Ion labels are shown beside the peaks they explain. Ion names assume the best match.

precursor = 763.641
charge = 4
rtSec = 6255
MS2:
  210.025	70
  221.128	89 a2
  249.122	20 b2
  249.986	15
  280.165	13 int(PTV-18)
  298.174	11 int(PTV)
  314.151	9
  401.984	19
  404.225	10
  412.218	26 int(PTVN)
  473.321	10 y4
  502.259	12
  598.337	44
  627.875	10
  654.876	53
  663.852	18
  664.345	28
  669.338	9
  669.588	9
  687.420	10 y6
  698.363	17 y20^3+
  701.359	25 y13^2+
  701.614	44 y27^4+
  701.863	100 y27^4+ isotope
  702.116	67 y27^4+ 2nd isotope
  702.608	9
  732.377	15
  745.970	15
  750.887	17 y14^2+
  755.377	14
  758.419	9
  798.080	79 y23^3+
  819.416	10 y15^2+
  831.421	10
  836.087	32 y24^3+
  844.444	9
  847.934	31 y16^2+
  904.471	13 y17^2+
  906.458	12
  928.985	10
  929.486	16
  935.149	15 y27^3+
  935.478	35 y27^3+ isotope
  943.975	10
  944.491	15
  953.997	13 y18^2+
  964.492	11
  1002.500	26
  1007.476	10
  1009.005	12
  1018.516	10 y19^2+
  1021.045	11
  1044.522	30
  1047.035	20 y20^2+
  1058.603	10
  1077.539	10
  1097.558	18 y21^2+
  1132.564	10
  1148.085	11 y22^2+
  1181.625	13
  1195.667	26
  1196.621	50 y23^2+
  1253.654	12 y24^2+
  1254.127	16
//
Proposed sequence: TFPTVNPTTGEVIGHVAEGDRADVDRAVK (secure)
Elemental formula: C131H211N39O45
Calculated mass: 3050.5421 Da
Explained intensity: 56%
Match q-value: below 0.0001
Protein: Aldehyde dehydrogenase X, mitochondrial (ALDH1B1, P30837)
Taxon: Homo sapiens
Precursor neutral mass: 3050.535 Da

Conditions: The study's record names Homo sapiens and Mus musculus. The sample was digested using trypsin. The instrument used was Q Exactive.